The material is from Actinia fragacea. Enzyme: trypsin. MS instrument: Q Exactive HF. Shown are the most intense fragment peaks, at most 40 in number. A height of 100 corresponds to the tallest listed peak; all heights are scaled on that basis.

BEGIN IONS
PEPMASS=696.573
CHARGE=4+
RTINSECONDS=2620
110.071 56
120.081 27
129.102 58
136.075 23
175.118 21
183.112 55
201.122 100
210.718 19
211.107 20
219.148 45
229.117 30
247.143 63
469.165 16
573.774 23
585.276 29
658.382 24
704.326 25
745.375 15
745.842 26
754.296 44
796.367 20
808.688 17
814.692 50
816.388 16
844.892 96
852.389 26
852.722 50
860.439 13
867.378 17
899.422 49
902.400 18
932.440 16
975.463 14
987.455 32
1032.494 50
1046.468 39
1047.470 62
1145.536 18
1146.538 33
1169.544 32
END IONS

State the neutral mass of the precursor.
The m/z less the proton mass (1.00728), all multiplied by 4, is 2782.263 Da.

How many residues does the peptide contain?
Residues: 25.

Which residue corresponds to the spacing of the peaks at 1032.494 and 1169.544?
Observed difference: 137.050. Matching residue: histidine (H). Residue mass: 137.059.

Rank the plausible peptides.
EVISDEHGIDPTGTYHGDSDLQLER, near certain, 99%

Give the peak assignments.
* 201.122 = a2
* 844.892 = y15(2+)
* 1047.470 = y19-NH3(2+)
* 110.071 = imm(H)
* 852.722 = y23(3+) M+1
* 814.692 = y22(3+)
* 1032.494 = y9
* 1169.544 = y10
* 987.455 = y18(2+)
* 229.117 = b2
* 585.276 = y10(2+)
* 852.389 = y23(3+)
* 745.842 = y13(2+)
* 704.326 = y19(3+)
* 658.382 = y5
* 136.075 = imm(Y)
* 175.118 = y1
* 211.107 = b2-H2O
* 796.367 = y14(2+)
* 902.400 = y16(2+)
* 867.378 = b8
* 469.165 = int(SDEH)
* 975.463 = y8
* 860.439 = y7

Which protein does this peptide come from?
Tubulin beta chain (LOC116303497, A0A6P8IPW0, Actinia tenebrosa), residues 22 to 46; it is shared, with other genes numbering 1.